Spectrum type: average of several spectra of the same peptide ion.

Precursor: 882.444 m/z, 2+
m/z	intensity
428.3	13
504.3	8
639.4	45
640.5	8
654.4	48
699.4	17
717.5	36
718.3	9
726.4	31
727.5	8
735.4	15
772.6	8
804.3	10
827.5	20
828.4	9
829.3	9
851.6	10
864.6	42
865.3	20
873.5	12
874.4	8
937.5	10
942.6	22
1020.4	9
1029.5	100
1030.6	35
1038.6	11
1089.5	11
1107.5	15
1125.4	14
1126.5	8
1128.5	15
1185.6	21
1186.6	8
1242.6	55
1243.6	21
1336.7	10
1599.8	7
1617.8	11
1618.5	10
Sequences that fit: {"GYTSLGGVSDTSPNPALK": "99%"}
PTMs: none; Bond coverage: 11 of 17
Assigned peaks: y4 at 428.3, b5-H2O at 504.3, y6 at 639.4, y6 13C at 640.5, b8-H2O at 717.5, y7 at 726.4, y7 13C at 727.5, b8 at 735.4, y16^2 at 772.6, y8 at 827.5, y8 13C at 828.4, p-H2O^2 at 873.5, b10 at 937.5, y9 at 942.6, b11-H2O at 1020.4, y10 at 1029.5, y10 13C at 1030.6, b11 at 1038.6, b12-H2O at 1107.5, b12 at 1125.4, b12 13C at 1126.5, y11 at 1128.5, y12 at 1185.6, y12 13C at 1186.6, y13 at 1242.6, y13 13C at 1243.6, b14 at 1336.7, b17-H2O at 1599.8, b17 at 1617.8

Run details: The sample is from Schizosaccharomyces pombe. Fragmentation technique: CID. Fragment tolerance: 0.5 m/z.